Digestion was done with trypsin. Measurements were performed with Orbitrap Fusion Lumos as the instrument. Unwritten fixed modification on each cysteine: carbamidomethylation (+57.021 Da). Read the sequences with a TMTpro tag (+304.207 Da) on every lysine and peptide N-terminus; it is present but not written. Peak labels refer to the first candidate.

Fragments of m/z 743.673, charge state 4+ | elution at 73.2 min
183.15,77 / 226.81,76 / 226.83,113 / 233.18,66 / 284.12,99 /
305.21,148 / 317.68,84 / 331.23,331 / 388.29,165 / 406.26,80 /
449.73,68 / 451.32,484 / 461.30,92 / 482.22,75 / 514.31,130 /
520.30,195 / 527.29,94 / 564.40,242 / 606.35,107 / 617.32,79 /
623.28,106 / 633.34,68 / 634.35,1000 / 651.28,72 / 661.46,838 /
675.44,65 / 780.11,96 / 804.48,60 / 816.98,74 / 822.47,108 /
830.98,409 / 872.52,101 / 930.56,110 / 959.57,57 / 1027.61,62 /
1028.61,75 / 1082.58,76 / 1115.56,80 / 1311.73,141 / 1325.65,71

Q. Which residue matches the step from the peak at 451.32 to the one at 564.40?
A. The peaks are 113.08 apart, matching leucine or isoleucine (L/I) with residue mass 113.08.

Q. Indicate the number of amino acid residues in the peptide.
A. 19 residues.

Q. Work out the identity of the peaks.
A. y1 +K at 451.32 | y2 +L at 564.40 | y3 +P at 661.46 | y3(2+) at 331.23 | y6 +YGF at 1028.61 | y9 +PGE at 1311.73 | y10(2+) +K at 872.52 | y16(3+) at 780.11 | b1 +T at 406.26 | b2 +N at 520.30 | b3 +N at 634.35 | b8 at 1115.56 | b10(2+) +IK at 830.98 | b15(2+) at 1082.58 | b3-17 at 617.32 | b10-17(2+) at 822.47 | a3 at 606.35 | PGE internal at 284.12 | PPSAQ(+0.98) internal at 482.22 | PGEYGF internal at 651.28 | Q(+0.98)IK internal at 675.44 | PSAQ(+0.98)IK internal at 930.56 | whole tag at 305.21

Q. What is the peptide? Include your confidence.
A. TNNPPSAQ(+0.98)IKPGEYGFPLK, 90%

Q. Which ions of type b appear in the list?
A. b1, b2, b3, b8, b10 and b15.